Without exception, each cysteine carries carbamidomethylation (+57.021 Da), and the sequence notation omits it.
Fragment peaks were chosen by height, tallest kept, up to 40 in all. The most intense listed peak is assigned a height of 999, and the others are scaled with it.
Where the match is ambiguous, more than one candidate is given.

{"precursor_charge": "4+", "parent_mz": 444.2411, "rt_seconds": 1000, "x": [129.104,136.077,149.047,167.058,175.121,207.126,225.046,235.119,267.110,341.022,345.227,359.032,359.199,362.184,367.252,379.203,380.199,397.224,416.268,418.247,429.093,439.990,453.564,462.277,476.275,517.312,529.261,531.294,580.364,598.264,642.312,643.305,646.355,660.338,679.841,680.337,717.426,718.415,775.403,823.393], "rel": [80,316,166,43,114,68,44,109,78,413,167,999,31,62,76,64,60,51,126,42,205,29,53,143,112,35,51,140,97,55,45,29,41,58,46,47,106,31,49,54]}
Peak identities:
immonium Y: 136.077
y1: 175.121
y3: 345.227
b3: 367.252
y4: 416.268
p-NH3++++: 439.990
b11+++: 453.564
b8++: 476.275
y9++: 529.261
y5: 531.294
b5: 580.364
y6-NH3: 643.305
y6: 660.338
b11++: 679.841
b11++ isotope: 680.337
b6: 717.426
y7: 823.393
Assignment: RPIVNHPHYEDAGLR, probability 99%
Modified residues: none; Chemical formula: C78H120N26O22; Precursor mass error: +15.9 ppm; Explained intensity: 36%; Backbone bonds with an ion: 9 of 14; Organism: Homo sapiens; Precursor neutral mass: 1772.935 Da; Peptide ends: one end was not made by the enzyme

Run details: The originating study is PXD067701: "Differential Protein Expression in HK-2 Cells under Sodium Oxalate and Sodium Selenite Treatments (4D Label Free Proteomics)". The analysed material came from Homo sapiens. Sample conditions: strain: HK-2; material: cells; treatment: sodium oxalate. Protease for the digest: trypsin. Instrument: Q Exactive (fragmentation by HCD).